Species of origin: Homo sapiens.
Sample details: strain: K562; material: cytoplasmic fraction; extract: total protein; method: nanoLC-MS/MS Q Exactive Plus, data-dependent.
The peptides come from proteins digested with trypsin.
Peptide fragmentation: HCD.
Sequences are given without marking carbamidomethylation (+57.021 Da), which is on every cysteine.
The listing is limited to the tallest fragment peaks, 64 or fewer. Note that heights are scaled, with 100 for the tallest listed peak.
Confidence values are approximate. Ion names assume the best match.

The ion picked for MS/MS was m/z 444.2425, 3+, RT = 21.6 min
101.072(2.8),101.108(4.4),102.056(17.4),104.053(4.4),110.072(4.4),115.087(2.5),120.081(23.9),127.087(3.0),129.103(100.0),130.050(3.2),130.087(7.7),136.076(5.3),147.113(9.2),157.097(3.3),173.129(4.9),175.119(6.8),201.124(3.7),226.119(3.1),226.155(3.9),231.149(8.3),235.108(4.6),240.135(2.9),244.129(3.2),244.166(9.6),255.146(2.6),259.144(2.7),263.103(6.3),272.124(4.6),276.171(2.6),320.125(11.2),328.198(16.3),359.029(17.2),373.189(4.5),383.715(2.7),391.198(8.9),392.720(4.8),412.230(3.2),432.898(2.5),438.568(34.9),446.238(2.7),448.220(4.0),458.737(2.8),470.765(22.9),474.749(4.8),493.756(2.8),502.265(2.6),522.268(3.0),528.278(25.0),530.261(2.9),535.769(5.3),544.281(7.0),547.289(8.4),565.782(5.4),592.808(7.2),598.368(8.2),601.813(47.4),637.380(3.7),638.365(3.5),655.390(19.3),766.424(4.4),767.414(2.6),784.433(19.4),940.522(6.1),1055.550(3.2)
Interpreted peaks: [(147.11, "y1"), (244.17, "y2"), (598.37, "y5"), (655.39, "y6"), (328.20, "y6^2+"), (784.43, "y7"), (392.72, "y7^2+"), (940.52, "y9"), (470.77, "y9^2+"), (1055.55, "y10"), (528.28, "y10^2+"), (601.81, "y11^2+"), (276.17, "b2"), (391.20, "b3"), (448.22, "b4"), (547.29, "b5"), (493.76, "b9^2+"), (544.28, "b10^2+"), (592.81, "b11^2+"), (129.10, "y1-18"), (130.09, "y1-17"), (226.16, "y2-18"), (637.38, "y6-18"), (638.37, "y6-17"), (766.42, "y7-18"), (383.72, "y7-18^2+"), (259.14, "b2-17"), (373.19, "b3-18"), (530.26, "b5-17"), (535.77, "b10-17^2+"), (101.11, "a1"), (438.57, "parent-17^3+"), (157.10, "int. GV"), (235.11, "int. FD-28"), (263.10, "int. FD"), (272.12, "int. DGV"), (320.13, "int. FDG"), (412.23, "int. GPRT"), (102.06, "imm(E)"), (120.08, "imm(F)")]
Match: KFDGVEGPRTPK
P(correct): 0.99
Modified residues: none
Calculated monoisotopic mass: 1329.7041 Da
Precursor error: +1.2 ppm
Explained intensity: 82%
Bonds covered: 10 of 11
Source protein: La-related protein 1 (LARP1, Q6PKG0)
Protein's organism: Homo sapiens